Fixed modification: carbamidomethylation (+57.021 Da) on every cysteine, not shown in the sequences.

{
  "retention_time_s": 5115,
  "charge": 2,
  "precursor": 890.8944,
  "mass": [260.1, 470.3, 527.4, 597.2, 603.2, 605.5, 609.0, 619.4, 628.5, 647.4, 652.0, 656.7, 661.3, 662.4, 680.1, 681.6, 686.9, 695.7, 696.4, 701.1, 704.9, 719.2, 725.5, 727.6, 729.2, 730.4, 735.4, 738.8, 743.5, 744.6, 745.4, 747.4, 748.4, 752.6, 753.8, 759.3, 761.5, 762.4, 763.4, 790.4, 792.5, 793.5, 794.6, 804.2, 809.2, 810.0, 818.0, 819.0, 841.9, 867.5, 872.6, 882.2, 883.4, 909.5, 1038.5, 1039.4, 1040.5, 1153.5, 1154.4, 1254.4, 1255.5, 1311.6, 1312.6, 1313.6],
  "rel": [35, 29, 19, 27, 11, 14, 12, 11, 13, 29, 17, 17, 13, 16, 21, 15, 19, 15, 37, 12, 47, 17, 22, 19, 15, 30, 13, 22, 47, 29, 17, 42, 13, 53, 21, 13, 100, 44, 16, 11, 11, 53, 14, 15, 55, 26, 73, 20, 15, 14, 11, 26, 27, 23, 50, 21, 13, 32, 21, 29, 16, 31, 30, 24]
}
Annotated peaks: b(14)++ at 761.5, b(15)++ at 818.0, b(9) at 1038.5, y(7) at 743.5, b(13)++ at 704.9, y(2) at 260.1, b(10) at 1153.5, b(12) at 1311.6, b(12) 13C at 1312.6, y(4) at 470.3, b(11) at 1254.4, y(7) 13C at 744.6, p-H2O++ at 882.2, b(8) at 909.5, y(7)-H2O at 725.5, b(10) 13C at 1154.4, b(9) 13C at 1039.4, y(5) at 527.4, b(11) 13C at 1255.5, y(6) at 628.5, b(6) at 661.3, y(8) at 872.6
Potential peptides:
* GRDDCGTFEDTGPLLQ [99%]
PTMs: only the fixed ones; Chemical formula: C73H113N21O29S; Precursor error: +0.5 ppm; Explained intensity: 44%; Backbone bonds with an ion: 9 of 15; Organism: Homo sapiens; Observed mass: 1779.774 Da

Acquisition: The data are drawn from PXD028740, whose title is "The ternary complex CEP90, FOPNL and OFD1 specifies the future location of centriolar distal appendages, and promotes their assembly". organism=Homo sapiens. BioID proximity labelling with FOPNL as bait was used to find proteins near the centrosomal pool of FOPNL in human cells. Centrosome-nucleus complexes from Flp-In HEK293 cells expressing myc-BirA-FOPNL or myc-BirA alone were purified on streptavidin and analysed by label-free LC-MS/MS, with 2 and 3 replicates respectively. Recorded for this sample: strain: HEK293 Flp-In T-REx; material: centrosome-nucleus complexes; extract: streptavidin pull-down (BioID). Proteolysis: trypsin. Mass spectrometer Orbitrap Fusion, fragmentation CID. Expect fragment mass errors of up to 0.5 m/z.